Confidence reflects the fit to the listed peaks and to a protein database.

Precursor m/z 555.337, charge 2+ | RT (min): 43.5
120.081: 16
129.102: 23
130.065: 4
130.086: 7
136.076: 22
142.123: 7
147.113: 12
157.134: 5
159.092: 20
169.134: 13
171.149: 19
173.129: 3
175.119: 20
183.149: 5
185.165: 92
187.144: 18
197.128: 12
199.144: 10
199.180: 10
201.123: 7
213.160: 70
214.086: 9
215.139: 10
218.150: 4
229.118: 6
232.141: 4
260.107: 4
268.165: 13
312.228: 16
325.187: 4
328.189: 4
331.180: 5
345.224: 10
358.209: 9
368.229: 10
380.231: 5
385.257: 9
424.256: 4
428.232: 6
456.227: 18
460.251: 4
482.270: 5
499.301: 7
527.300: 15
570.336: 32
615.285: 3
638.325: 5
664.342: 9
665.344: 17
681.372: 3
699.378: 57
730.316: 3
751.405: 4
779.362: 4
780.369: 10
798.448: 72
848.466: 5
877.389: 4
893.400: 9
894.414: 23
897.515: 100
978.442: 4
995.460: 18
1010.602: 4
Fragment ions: {"175.119": "y1+", "385.257": "y3+", "499.301": "y4+", "570.336": "y5+", "699.378": "y6+", "798.448": "y7+", "897.515": "y8+", "1010.602": "y9+", "213.160": "b2+", "312.228": "b3+", "368.229": "y3-NH3+", "482.270": "y4-NH3+", "681.372": "y6-H2O+", "185.165": "a2+", "171.149": "internal-VV-CO", "199.144": "internal-VV", "201.123": "internal-VE-CO", "229.118": "internal-VE", "325.187": "internal-NPL", "328.189": "internal-VVE"}
Possible identities:
1. VIVVEANPLR (secure, 99%)
Calculated monoisotopic mass: 1108.6604 Da
Share of listed intensity explained: 57%
Bond coverage: 8 of 9
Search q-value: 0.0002
Measured neutral mass: 1108.659 Da
Order not shown by the fragments: P8-L9

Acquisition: Experimental condition: organism: Metallosphaera javensis and Candidatus Micrarchaeota ARM-1; material: whole cells; treatment: co-culture with symbiont ARM-1. The protease used was trypsin. Instrument: Orbitrap Exploris 480 (fragmentation by HCD).